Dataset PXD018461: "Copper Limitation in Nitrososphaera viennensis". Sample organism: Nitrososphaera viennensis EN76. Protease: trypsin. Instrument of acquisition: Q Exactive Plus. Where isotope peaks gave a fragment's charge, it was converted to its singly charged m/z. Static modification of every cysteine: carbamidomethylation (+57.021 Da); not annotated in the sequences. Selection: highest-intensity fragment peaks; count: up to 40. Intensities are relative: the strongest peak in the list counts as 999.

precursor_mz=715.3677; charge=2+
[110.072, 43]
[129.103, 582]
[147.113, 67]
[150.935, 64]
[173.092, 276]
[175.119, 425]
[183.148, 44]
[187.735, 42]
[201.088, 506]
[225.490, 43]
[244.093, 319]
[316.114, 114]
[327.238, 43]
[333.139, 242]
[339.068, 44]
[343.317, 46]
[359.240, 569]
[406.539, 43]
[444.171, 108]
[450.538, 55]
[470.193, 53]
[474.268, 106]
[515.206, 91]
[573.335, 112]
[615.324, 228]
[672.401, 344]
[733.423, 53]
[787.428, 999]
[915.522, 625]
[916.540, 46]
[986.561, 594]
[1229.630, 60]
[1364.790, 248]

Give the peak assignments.
* 175.12 = y1 +R
* 359.24 = y3 +AL
* 474.27 = y4 +D
* 573.34 = y5 +V
* 672.40 = y6 +V
* 787.43 = y7 +D
* 915.52 = y8 +K
* 986.56 = y9 +A
* 615.32 = y11++ +DQ
* 201.09 = b2 +AE
* 316.11 = b3 +D
* 444.17 = b4 +Q
* 515.21 = b5 +A
* 173.09 = a2
* 244.09 = internal DQ

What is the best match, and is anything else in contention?
1. AEDQAKDVVDALR: very strong, 99%

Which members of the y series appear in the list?
y1, y3, y4, y5, y6, y7, y8, y9 and y11.